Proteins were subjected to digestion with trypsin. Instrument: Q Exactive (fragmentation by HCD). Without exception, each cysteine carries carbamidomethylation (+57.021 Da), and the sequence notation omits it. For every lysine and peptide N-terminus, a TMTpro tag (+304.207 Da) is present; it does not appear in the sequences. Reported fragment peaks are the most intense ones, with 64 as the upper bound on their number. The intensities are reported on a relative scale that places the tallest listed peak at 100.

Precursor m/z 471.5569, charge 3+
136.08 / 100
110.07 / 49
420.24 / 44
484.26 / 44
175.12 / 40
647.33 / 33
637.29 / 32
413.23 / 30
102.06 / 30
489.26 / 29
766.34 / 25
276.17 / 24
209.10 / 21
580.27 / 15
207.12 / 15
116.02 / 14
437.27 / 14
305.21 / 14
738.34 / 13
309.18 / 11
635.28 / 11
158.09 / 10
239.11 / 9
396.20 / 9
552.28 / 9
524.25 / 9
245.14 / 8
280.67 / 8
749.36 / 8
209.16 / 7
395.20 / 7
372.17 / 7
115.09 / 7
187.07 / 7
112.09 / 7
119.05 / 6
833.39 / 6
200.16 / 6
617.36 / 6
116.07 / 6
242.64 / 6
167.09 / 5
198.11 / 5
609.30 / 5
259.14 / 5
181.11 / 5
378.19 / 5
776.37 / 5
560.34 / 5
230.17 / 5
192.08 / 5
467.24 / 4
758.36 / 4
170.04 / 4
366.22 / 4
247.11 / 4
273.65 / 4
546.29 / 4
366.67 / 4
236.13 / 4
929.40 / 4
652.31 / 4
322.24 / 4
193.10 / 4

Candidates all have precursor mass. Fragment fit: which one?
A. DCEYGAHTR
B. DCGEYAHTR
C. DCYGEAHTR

B, namely DCGEYAHTR. Matched fragment ions of the b and y series: 10 for A, 14 for B and 10 for C.

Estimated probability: 0.99
Marked peaks: 102.06 (imm E) | 110.07 (imm H) | 112.09 (imm R-NH3) | 136.08 (imm Y) | 158.09 (y1-NH3) | 175.12 (y1) | 181.11 (int(AH-CO)) | 187.07 (int(GE)) | 198.11 (y3-H2O^2+) | 207.12 (y3^2+) | 209.10 (int(AH)) | 239.11 (int(HT)) | 242.64 (y4^2+) | 259.14 (y2-NH3) | 276.17 (y2) | 305.21 (cleaved tag) | 372.17 (int(YAH)) | 396.20 (y3-NH3) | 413.23 (y3) | 420.24 (b1) | 467.24 (y4-NH3) | 484.26 (y4) | 552.28 (a2) | 580.27 (b2) | 609.30 (a3) | 637.29 (b3) | 647.33 (y5) | 738.34 (a4) | 758.36 (y6-H2O) | 766.34 (b4) | 776.37 (y6) | 833.39 (y7) | 929.40 (b5)